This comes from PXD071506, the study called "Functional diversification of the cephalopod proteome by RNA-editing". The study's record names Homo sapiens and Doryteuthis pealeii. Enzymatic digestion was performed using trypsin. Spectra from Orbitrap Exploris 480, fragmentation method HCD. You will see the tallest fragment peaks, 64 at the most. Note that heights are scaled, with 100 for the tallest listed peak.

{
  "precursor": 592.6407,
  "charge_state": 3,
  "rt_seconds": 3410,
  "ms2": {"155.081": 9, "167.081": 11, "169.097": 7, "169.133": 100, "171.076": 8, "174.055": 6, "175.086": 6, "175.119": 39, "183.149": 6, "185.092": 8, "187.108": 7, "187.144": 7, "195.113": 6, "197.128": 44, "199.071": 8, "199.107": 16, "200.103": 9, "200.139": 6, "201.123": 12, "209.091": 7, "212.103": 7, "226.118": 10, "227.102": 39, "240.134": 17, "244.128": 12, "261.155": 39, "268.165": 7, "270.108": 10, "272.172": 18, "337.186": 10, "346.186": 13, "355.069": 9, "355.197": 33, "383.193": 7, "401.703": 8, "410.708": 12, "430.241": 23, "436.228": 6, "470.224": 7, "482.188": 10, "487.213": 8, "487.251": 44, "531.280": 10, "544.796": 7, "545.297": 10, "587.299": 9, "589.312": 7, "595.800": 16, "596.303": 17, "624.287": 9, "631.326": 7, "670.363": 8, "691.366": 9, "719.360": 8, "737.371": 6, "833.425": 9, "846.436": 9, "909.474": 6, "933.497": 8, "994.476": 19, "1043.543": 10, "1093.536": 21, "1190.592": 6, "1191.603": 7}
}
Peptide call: PVAQWHTLQEVPEKN - firm
Elemental formula: C80H122N22O24
Share of listed intensity explained: 46%
Bonds covered: 9 of 14
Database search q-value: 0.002
Peak assignments:
261.155  y_2
487.251  y_4
244.128  y_4^2+
197.128  b_2
268.165  b_3
719.360  b_6
410.708  b_7^2+
933.497  b_8
531.280  b_9^2+
1190.592  b_10
595.800  b_10^2+
470.224  y_4-NH3
401.703  b_7-H2O^2+
1043.543  b_9-H2O
169.133  a_2
691.366  a_6
337.186  PEK-H2O internal
355.197  PEK internal
596.303  b_10^2+ 13C
1191.603  b_10 13C